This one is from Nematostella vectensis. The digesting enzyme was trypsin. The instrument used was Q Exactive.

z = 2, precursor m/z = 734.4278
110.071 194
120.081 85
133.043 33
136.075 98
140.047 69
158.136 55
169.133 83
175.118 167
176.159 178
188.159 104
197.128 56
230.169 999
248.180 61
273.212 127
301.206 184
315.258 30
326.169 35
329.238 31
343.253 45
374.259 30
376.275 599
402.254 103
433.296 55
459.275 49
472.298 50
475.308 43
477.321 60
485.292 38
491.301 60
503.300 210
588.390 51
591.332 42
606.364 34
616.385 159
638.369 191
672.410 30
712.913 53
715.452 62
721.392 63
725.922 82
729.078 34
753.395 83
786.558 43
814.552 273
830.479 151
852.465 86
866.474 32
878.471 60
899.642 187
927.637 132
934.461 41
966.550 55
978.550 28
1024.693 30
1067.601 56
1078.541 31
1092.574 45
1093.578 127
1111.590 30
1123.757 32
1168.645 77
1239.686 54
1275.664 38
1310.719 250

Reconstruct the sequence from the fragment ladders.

Precursor m/z 734.4278, charge 2+, neutral mass 1466.841 Da.

y series, read from the C-terminus, starting from water plus a proton (19.018):
y1 376.275: +357.257 = K(+229.16)
y2 491.301: +115.026 = a mass that would fit D
y3 638.369: +147.068 = F
y4 753.395: +115.026 = D
y5 852.465: +99.070 = V
Going from the last y ion to the whole peptide (MH+): 615.38 = a gap of unknown composition

In the b series, reading runs from the N-terminus and begins at a proton (1.007):
b1 301.206: +300.199 = A with the terminal +229.16
b2 402.254: +101.048 = T
b3 503.300: +101.046 = T
b4 616.385: +113.085 = L/I
b5 715.452: +99.067 = V
b6 830.479: +115.027 = D
b8 1092.574: +262.095 = a mass that would fit D + F, or M + M
Remainder from the last b ion to MH+ minus water: 357.26 = K(+229.16)

Combined: (tmt)-ATTLVDF[115.026 Da]K(tmt). These steps give only the mass of each gap. L is written for L/I.

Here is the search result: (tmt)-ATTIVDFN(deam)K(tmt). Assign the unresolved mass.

- N(deam): calculated 115.027, observed 115.026
Its calculated mass is 1466.839 Da, and the precursor gives 1466.841.

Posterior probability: 99%
Ions assigned: 120.081 -> immonium F, 230.169 -> whole tag, 273.212 -> a1, 301.206 -> b1, 374.259 -> a2, 376.275 -> y1, 402.254 -> b2, 475.308 -> a3, 485.292 -> b3-18, 491.301 -> y2, 503.300 -> b3, 588.390 -> a4, 616.385 -> b4, 638.369 -> y3, 715.452 -> b5, 753.395 -> y4, 830.479 -> b6, 852.465 -> y5, 1092.574 -> b8